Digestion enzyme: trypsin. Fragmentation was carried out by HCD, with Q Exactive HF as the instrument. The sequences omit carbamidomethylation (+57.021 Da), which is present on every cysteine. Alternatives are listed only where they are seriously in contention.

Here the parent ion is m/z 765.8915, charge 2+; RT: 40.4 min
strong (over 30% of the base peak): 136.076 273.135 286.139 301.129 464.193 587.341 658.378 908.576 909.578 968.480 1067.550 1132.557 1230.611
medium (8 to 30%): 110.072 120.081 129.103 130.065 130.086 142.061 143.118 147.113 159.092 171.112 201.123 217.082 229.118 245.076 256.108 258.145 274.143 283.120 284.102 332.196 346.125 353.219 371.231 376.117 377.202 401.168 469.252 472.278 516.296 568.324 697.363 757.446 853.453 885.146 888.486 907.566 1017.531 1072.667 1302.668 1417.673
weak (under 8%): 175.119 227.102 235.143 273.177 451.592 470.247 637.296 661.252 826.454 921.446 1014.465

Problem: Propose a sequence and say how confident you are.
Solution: IDGIDEMVAPLTEK (high, 99%)

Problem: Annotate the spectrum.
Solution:
129.103: y1-18
130.086: y1-17
147.113: y1
201.123: a2
229.118: b2
258.145: a3
286.139: b3
376.117: internal DEM
377.202: y3
401.168: internal DGID
472.278: y4-18
587.341: y5
658.378: y6
757.446: y7
888.486: y8
1017.531: y9
1132.557: y10
1302.668: y12

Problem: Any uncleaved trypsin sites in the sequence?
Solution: No site was missed.

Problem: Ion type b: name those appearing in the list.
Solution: b2 and b3.